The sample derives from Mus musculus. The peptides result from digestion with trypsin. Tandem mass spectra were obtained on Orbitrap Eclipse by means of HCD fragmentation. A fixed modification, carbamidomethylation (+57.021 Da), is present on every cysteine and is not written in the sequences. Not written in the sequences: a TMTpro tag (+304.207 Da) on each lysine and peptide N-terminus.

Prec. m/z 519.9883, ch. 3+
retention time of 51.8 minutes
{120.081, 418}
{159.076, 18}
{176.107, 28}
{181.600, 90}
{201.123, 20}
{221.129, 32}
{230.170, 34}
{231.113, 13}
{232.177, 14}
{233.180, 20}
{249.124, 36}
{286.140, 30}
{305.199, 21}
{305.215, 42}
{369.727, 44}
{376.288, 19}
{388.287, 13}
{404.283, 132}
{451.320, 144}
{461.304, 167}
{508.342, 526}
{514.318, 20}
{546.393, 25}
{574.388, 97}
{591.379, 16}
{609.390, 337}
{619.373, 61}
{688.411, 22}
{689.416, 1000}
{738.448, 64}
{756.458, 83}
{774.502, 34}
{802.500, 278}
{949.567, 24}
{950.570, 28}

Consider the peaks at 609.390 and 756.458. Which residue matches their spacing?
Difference 147.068, in line with phenylalanine (F) (residue mass 147.068).

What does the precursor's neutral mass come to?
Mass (neutral) 1556.943 Da, computed as (m/z − 1.00728) × 3.

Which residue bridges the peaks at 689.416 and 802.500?
A difference of 113.084 is observed; it matches leucine or isoleucine (L/I), residue mass 113.084.

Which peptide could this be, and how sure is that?
VGIDIFTGK
Chance of being right: 99%

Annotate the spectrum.
451.320 [y1], 508.342 [y2], 609.390 [y3], 305.199 [y3^2+], 756.458 [y4], 404.283 [b1], 461.304 [b2], 574.388 [b3], 689.416 [b4], 802.500 [b5], 949.567 [b6], 591.379 [y3-H2O], 738.448 [y4-H2O], 369.727 [y4-H2O^2+], 376.288 [a1], 546.393 [a3], 774.502 [a5], 514.318 [precursor-NH3^3+], 159.076 [TG internal], 221.129 [FT-CO internal], 231.113 [FT-H2O internal], 249.124 [FT internal], 286.140 [GID internal], 120.081 [imm(F)], 305.215 [intact tag], 950.570 [b6 isotope]

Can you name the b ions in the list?
b1, b2, b3, b4, b5 and b6.

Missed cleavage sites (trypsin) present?
Zero missed sites.